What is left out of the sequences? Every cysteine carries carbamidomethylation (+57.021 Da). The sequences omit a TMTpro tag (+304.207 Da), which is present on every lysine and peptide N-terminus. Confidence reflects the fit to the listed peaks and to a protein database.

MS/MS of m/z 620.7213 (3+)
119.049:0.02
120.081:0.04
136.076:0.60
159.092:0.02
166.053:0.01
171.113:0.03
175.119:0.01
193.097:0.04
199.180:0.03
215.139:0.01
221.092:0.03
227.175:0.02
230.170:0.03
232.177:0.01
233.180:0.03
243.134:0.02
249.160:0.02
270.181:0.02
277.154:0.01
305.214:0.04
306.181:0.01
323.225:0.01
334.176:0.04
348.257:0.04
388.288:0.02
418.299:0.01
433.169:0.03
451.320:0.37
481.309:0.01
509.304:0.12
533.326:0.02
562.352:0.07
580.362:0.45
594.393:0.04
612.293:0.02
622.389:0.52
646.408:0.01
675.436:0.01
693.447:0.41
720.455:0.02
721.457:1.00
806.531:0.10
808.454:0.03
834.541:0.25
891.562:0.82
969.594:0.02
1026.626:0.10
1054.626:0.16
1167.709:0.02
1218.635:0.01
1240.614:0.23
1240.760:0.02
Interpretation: GFLVIGYLLEK (prob. 0.99)
Matched intensity: 90%
Bonds covered: 9 of 10
Protein: Neurobeachin (Nbea, A0A8I6AP41)
Position in protein: 542-552
Species: Rattus norvegicus
Neutral mass: 1859.142 Da
Fragment annotation:
119.049:0.02 <n/a>
120.081:0.04 <imm(F)>
136.076:0.60 <imm(Y)>
159.092:0.02 <n/a>
166.053:0.01 <n/a>
171.113:0.03 <int IG>
175.119:0.01 <n/a>
193.097:0.04 <int GY-CO>
199.180:0.03 <int LL-CO>
215.139:0.01 <int LE-CO>
221.092:0.03 <int GY>
227.175:0.02 <int LL>
230.170:0.03 <n/a>
232.177:0.01 <n/a>
233.180:0.03 <n/a>
243.134:0.02 <int LE>
249.160:0.02 <int YL-CO>
270.181:0.02 <int VIG>
277.154:0.01 <int YL>
305.214:0.04 <intact tag>
306.181:0.01 <n/a>
323.225:0.01 <n/a>
334.176:0.04 <int IGY>
348.257:0.04 <n/a>
388.288:0.02 <n/a>
418.299:0.01 <n/a>
433.169:0.03 <n/a>
451.320:0.37 <y1>
481.309:0.01 <a2>
509.304:0.12 <b2>
533.326:0.02 <n/a>
562.352:0.07 <y2-H2O>
580.362:0.45 <y2>
594.393:0.04 <a3>
612.293:0.02 <n/a>
622.389:0.52 <b3>
646.408:0.01 <n/a>
675.436:0.01 <y3-H2O>
693.447:0.41 <y3>
720.455:0.02 <n/a>
721.457:1.00 <b4>
806.531:0.10 <y4>
808.454:0.03 <n/a>
834.541:0.25 <b5>
891.562:0.82 <b6>
969.594:0.02 <y5>
1026.626:0.10 <a7>
1054.626:0.16 <b7>
1167.709:0.02 <b8>
1218.635:0.01 <n/a>
1240.614:0.23 <n/a>
1240.760:0.02 <n/a>

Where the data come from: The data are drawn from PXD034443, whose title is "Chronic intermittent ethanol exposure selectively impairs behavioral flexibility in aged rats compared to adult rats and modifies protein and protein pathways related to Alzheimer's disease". Organism: Rattus norvegicus. Sample conditions: material: hippocampus; time: aged (70 weeks old at start); tmt mix: ethanol gavage and water gavage rats; fraction: 3. The proteins had been digested by trypsin. The data come from Q Exactive HF.